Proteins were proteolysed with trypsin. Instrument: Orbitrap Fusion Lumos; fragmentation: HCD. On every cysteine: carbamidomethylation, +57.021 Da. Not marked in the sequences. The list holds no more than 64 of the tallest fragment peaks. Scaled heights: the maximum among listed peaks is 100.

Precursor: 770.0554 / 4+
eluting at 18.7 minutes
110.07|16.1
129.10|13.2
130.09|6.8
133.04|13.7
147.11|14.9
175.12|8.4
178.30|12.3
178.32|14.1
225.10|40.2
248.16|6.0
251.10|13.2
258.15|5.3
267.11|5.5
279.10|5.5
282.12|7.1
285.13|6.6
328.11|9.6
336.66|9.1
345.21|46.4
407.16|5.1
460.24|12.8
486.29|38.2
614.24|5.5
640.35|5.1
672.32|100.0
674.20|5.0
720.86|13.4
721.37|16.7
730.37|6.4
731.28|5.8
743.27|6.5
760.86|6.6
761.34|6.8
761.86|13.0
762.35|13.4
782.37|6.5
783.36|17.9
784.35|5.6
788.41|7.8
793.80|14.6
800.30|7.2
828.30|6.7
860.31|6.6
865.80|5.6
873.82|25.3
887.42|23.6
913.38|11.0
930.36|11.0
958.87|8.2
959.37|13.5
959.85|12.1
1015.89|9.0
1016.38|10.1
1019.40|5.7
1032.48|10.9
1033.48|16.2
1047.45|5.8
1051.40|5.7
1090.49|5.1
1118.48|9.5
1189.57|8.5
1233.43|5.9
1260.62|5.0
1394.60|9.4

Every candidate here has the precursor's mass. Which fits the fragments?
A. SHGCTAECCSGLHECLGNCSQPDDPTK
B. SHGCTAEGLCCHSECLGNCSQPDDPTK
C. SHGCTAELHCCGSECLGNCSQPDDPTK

Result: B, SHGCTAEGLCCHSECLGNCSQPDDPTK. Matches (b and y ions) = 17 for A, 20 for B and 17 for C.

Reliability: 99%
Fragment assignments: immonium H 110.07, y(1)-18 129.10, y(1)-17 130.09, immonium C(cam) 133.04, y(1) 147.11, b(2) 225.10, y(2) 248.16, b(3) 282.12, PDD internal 328.11, y(6)(2+) 336.66, y(3) 345.21, y(4) 460.24, b(6) 614.24, y(6) 672.32, b(7) 743.27, y(7)-18 782.37, y(7)-17 783.36, b(14)(2+) 793.80, b(8) 800.30, b(15)(2+) 873.82, y(8) 887.42, b(9) 913.38, b(16)(2+) 930.36, b(17)(2+) 958.87, b(17)(2+) iso1 959.37, b(18)(2+) 1015.89, y(9) 1047.45, b(11) 1233.43